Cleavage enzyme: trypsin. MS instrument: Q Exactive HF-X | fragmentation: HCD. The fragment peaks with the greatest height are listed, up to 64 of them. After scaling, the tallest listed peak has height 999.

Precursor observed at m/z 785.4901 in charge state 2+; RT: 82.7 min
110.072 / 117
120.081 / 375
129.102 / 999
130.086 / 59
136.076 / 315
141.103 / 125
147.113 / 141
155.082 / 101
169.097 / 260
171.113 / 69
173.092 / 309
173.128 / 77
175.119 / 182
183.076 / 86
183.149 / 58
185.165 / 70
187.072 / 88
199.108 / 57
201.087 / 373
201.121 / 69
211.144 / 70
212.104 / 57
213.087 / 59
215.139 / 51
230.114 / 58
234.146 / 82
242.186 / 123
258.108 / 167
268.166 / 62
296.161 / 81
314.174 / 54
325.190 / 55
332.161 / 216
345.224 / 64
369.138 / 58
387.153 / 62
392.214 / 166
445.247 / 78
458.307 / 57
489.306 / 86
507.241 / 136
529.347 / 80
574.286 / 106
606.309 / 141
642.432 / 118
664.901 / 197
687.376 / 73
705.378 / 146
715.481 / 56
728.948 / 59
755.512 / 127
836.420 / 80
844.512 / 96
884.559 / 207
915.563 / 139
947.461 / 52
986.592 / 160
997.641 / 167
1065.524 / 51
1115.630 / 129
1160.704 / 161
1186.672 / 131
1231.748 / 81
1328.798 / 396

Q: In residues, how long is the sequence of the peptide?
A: Residues: 14.

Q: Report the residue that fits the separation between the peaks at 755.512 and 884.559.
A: The gap amounts to 129.047; the matching residue is glutamate (E) at residue mass 129.043.

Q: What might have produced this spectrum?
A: LKPAYLEILALGIR
P(correct): 99%

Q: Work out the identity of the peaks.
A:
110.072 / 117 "?"
120.081 / 375 "?"
129.102 / 999 "?"
130.086 / 59 "?"
136.076 / 315 "Y immonium"
141.103 / 125 "?"
147.113 / 141 "?"
155.082 / 101 "?"
169.097 / 260 "?"
171.113 / 69 "?"
173.092 / 309 "?"
173.128 / 77 "?"
175.119 / 182 "y1"
183.076 / 86 "?"
183.149 / 58 "?"
185.165 / 70 "?"
187.072 / 88 "?"
199.108 / 57 "?"
201.087 / 373 "?"
201.121 / 69 "?"
211.144 / 70 "?"
212.104 / 57 "?"
213.087 / 59 "?"
215.139 / 51 "?"
230.114 / 58 "?"
234.146 / 82 "?"
242.186 / 123 "b2"
258.108 / 167 "?"
268.166 / 62 "?"
296.161 / 81 "?"
314.174 / 54 "?"
325.190 / 55 "?"
332.161 / 216 "internal PAY"
345.224 / 64 "y3"
369.138 / 58 "?"
387.153 / 62 "?"
392.214 / 166 "?"
445.247 / 78 "internal PAYL"
458.307 / 57 "y4"
489.306 / 86 "?"
507.241 / 136 "?"
529.347 / 80 "y5"
574.286 / 106 "internal PAYLE"
606.309 / 141 "?"
642.432 / 118 "y6"
664.901 / 197 "y12++"
687.376 / 73 "internal PAYLEI"
705.378 / 146 "?"
715.481 / 56 "?"
728.948 / 59 "y13++"
755.512 / 127 "y7"
836.420 / 80 "?"
844.512 / 96 "?"
884.559 / 207 "y8"
915.563 / 139 "?"
947.461 / 52 "?"
986.592 / 160 "?"
997.641 / 167 "y9"
1065.524 / 51 "?"
1115.630 / 129 "?"
1160.704 / 161 "y10"
1186.672 / 131 "?"
1231.748 / 81 "y11"
1328.798 / 396 "y12"
Probable co-eluting peptide: EALM(+15.99)TTVHAM(+15.99)TATQMVVDGTSK (3+), giving y1 147.113, b2 201.087, y2 234.146, b3 314.174, y4 392.214, y5 507.241, y6 606.309, y7 705.378, y8 836.420, y10 1065.524